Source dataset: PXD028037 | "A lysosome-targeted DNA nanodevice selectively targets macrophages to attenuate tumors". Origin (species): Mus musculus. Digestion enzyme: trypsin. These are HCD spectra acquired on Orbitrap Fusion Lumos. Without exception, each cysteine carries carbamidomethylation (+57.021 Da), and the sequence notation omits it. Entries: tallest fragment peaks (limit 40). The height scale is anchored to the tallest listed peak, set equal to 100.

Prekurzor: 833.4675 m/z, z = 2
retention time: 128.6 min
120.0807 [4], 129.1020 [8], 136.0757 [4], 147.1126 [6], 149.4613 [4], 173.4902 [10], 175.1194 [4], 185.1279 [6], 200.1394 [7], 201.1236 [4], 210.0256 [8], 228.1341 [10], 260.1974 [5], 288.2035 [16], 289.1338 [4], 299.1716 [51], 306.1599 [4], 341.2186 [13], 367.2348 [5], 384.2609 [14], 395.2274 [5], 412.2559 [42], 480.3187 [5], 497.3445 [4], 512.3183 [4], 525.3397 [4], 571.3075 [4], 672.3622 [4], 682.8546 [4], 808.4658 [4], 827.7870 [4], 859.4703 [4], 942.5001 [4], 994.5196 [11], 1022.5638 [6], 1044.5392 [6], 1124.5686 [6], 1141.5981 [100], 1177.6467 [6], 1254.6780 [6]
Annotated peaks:
175.1194  y1
288.2035  y2
859.4703  y7
1044.5392  y9
1141.5981  y10
571.3075  y10²⁺
1254.6780  y11
185.1279  b2
299.1716  b3
412.2559  b4
525.3397  b5
1124.5686  y10-NH3
395.2274  b4-NH3
384.2609  a4
497.3445  a5
200.1394  int(IN-CO)
228.1341  int(IN)
341.2186  int(INL)
Shortlist:
1) AINLLPANTQINDIR, secure
Mods: none
Calculated mass: 1664.9210 Da
Explained intensity: 72%
Backbone bonds with an ion: 8 of 14